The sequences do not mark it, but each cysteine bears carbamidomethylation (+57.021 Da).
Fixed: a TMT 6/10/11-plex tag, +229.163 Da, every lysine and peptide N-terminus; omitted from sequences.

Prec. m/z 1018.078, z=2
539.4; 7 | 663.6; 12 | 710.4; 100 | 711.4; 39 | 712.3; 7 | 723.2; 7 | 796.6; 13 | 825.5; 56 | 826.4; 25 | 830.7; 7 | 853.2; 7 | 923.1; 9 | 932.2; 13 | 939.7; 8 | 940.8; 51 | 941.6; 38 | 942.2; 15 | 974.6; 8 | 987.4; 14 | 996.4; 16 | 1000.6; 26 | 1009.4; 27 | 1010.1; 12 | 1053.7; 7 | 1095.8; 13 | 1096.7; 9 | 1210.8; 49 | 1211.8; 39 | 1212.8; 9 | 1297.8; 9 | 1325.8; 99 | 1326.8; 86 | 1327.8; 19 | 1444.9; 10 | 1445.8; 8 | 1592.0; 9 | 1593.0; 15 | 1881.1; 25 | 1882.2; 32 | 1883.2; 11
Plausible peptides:
1. TIFFKDDGNYK (0.99)
PTMs: only the fixed ones
Share of listed intensity explained: 65%
Protein: Green fluorescent protein (GFP, P42212)
Taxon: Aequorea victoria
Precursor neutral mass: 2034.141 Da
Assigned peaks: y4 at 710.4, b7 at 1325.8, b7 M+1 at 1326.8, y5 at 825.5, b6 at 1210.8, y4 M+1 at 711.4, b6 M+1 at 1211.8, precursor-H2O++ at 1009.4, y5 M+1 at 826.4, b5 at 1095.8, y9++ at 796.6, b7++ at 663.6, y8 at 1444.9, b5 M+1 at 1096.7, y9 at 1592.0, y7 at 1297.8, y8 M+1 at 1445.8, y8++ at 723.2, y2 at 539.4, b10++ at 830.7, y10++ at 853.2

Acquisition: The sample was sourced from Homo sapiens. Proteins were digested with trypsin. Frag. method: CID. The fragment scans are low resolution (about ±0.5 m/z).